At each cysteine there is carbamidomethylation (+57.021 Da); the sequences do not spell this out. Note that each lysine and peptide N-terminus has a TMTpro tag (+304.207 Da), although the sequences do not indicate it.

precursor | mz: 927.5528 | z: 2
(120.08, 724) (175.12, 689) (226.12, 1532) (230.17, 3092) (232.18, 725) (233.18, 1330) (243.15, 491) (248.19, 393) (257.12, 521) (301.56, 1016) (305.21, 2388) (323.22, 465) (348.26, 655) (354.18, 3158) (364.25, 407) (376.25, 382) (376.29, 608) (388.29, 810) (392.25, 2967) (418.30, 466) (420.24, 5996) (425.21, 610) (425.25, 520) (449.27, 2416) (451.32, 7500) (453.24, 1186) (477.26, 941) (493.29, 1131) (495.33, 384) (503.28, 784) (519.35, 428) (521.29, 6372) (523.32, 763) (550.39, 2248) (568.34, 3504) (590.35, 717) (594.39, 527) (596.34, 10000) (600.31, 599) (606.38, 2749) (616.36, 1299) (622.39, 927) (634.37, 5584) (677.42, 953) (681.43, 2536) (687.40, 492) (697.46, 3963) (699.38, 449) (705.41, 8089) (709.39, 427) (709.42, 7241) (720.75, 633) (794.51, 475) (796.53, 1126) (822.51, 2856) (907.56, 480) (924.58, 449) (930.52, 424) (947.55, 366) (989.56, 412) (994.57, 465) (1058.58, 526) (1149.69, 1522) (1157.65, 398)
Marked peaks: 120.08 -> immonium F; 226.12 -> PQ internal; 257.12 -> QQ internal; 305.21 -> cleaved tag; 354.18 -> PQQ internal; 392.25 -> a(1); 420.24 -> b(1); 425.21 -> APQQ internal; 451.32 -> y(1); 453.24 -> PQQV internal; 493.29 -> a(2); 503.28 -> b(2)-H2O; 521.29 -> b(2); 550.39 -> y(2); 600.31 -> PQQVF internal; 606.38 -> a(3); 616.36 -> b(3)-H2O; 634.37 -> b(3); 677.42 -> a(4); 687.40 -> b(4)-H2O; 697.46 -> y(3); 699.38 -> PQQVFV internal; 705.41 -> b(4); 709.42 -> y(10)-NH3++; 796.53 -> y(4); 907.56 -> y(5)-NH3; 924.58 -> y(5); 930.52 -> b(6); 1058.58 -> b(7); 1149.69 -> y(7); 1157.65 -> b(8)
Shortlist: {"DTIAPQQVFVK": 0.99}
Modified residues: only the fixed ones | Monoisotopic mass: 1853.0908 Da | Precursor error: +0.1 ppm | Intensity explained: 64% | Bonds covered: 9 of 10 | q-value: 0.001 | Protein: Protein associated with LIN7 2, MAGUK p55 family member (Pals2, B5DFE0) | Position in protein: 237-247 | Species: Rattus norvegicus | Order not fixed by the main ion series: P5-Q6

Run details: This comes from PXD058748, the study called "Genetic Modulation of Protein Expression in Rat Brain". The sample under study is from Rattus norvegicus. Sample details: material: whole brain. Digested with trypsin. MS/MS on Orbitrap Fusion, fragmentation by HCD.